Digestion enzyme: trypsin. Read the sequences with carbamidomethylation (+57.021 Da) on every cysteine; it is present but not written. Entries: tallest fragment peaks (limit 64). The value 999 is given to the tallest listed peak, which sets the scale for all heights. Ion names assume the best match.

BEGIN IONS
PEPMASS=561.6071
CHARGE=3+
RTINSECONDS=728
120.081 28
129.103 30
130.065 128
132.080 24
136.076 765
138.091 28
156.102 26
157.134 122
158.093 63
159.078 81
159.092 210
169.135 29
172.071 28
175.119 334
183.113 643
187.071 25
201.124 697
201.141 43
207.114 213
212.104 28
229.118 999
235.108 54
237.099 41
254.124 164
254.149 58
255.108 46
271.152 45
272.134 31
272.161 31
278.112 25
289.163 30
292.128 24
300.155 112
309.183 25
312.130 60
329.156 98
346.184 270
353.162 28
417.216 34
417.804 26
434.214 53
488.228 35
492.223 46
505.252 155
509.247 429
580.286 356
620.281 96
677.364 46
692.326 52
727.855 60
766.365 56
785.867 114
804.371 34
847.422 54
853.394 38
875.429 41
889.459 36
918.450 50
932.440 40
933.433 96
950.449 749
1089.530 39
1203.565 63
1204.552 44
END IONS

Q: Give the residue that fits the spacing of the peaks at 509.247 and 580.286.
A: gap=71.039; residue=alanine (A); residue mass=71.037

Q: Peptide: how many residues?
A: 14 amino acid residues.

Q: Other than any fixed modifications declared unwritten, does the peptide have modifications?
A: No reportable modification.

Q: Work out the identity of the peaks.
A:
175.119	y1
289.163	y2
346.184	y3
509.247	y4
580.286	y5
766.365	y6
853.394	y7
950.449	y8
692.326	y11²⁺
727.855	y12²⁺
229.118	b2
300.155	b3
158.093	y1-NH3
271.152	y2-H2O
272.134	y2-NH3
329.156	y3-NH3
492.223	y4-NH3
932.440	y8-H2O
1089.530	y9-NH3
1203.565	y10-NH3
201.124	a2
272.161	a3
159.078	int DA-CO
172.071	int GN
187.071	int DA
207.114	int AY-CO
235.108	int AY
278.112	int YN
292.128	int AYG
434.214	int YNR
505.252	int AYNR
136.076	immonium Y
159.092	immonium W

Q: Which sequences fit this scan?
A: LDAYNRPSWAYGNR
Confidence: very strong
Also possible: none close

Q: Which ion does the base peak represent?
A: m/z 229.118, ion b2, the first 2 residues (LD), charge 1+.

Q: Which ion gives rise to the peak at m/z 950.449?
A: m/z: 950.449 | Ion: y8 | Description: the last 8 residues (PSWAYGNR), charge 1+